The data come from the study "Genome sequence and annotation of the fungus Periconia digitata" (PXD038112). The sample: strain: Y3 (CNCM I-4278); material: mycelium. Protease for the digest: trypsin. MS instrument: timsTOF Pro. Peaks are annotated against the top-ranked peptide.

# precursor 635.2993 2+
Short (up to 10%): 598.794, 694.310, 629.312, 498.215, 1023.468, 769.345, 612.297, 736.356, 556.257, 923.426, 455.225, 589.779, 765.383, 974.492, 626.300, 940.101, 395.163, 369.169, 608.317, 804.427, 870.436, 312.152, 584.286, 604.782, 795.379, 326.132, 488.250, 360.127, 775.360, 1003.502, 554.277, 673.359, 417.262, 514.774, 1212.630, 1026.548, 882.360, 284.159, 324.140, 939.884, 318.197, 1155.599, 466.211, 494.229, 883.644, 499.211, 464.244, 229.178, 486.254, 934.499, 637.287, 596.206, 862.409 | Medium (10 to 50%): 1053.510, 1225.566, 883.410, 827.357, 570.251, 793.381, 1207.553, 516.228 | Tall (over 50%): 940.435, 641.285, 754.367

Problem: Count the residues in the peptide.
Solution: Residues: 12.

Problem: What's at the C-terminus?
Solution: The residue is glutamate (E).

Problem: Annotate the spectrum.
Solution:
455.225: y4
570.251: y5 +D
641.285: y6 +A
754.367: y7 +L
883.410: y8 +E
940.435: y9 +G
1053.510: y10 +L
516.228: b5
629.312: b6 +L
1023.468: b10
736.356: y7-H2O
312.152: b3-H2O
498.215: b5-H2O
626.300: p-H2O++
395.163: int. ADAH

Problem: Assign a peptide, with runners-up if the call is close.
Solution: DTLGELADAHVE (prob. 0.99)